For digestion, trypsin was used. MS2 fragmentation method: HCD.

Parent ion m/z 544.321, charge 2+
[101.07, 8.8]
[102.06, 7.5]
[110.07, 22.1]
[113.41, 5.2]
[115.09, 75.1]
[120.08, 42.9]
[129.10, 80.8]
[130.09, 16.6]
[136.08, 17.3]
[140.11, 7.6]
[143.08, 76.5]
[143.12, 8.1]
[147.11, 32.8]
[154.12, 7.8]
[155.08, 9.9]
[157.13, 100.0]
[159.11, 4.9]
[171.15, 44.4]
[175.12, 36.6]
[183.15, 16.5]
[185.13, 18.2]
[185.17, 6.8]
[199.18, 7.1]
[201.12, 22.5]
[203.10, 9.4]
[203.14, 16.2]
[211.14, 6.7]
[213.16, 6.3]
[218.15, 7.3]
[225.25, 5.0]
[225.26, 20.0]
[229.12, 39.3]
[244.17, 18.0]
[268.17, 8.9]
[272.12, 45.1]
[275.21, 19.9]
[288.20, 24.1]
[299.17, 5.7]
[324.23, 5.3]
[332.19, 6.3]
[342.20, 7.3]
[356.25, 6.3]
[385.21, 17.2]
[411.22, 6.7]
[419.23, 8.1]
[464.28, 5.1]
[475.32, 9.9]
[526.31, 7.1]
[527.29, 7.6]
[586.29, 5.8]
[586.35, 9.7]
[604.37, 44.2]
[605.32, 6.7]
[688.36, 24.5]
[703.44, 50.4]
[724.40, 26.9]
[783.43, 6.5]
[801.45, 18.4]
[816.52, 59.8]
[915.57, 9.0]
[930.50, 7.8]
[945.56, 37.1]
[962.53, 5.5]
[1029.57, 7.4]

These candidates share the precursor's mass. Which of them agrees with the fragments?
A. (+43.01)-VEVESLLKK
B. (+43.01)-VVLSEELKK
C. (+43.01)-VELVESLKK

C fits best. Series b and y, matched ions: 6 for A, 4 for B and 10 for C.

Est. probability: 90%
Marked peaks:
ion	m/z
E immonium	102.06
a1	115.09
y1-H2O	129.10
y1-NH3	130.09
b1	143.08
y1	147.11
b2	272.12
y2	275.21
internal ELV	342.20
b3	385.21
y8-H2O++	464.28
y4	475.32
y5-H2O	586.35
y5	604.37
y6	703.44
y7	816.52
y8	945.56